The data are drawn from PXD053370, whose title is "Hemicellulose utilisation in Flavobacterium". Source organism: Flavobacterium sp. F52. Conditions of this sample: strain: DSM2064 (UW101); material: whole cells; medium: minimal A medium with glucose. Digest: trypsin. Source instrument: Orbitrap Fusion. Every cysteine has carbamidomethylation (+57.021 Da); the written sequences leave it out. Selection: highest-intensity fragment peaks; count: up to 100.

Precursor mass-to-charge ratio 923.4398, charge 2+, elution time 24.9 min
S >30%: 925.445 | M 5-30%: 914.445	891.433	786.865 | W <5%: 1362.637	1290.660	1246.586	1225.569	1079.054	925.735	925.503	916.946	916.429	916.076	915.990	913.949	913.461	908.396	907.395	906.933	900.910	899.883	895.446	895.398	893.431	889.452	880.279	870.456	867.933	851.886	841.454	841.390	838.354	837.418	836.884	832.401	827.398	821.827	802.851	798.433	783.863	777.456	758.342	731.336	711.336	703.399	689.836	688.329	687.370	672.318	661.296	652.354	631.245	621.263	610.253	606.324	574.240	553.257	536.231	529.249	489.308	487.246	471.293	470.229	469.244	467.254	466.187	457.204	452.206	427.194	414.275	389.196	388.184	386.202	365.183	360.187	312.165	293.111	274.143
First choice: TTANVSLDMDKVNYM[+15.9949]K (confidence 85%)
Elemental formula: C77H128N20O28S2 | Theoretical neutral mass: 1844.8648 Da | Precursor mass error: +0.1 ppm | Share of listed intensity explained: 18% | Bonds covered: 7 of 15 | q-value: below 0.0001 | Residues the ladder does not order: T1-A3, S6-L7, D8-M9, K11-N13, Y14-K16
Annotated peaks: 457.204: y(3), 798.433: y(6), 913.461: y(7), 786.865: y(13) 2+, 274.143: b(3), 388.184: b(4), 487.246: b(5), 687.370: b(7), 606.324: y(5)-CH4SO, 895.446: y(7)-H2O, 469.244: b(5)-H2O, 470.229: b(5)-NH3, 841.390: b(15)-H2O 2+, 360.187: a(4), 914.445: precursor-H2O 2+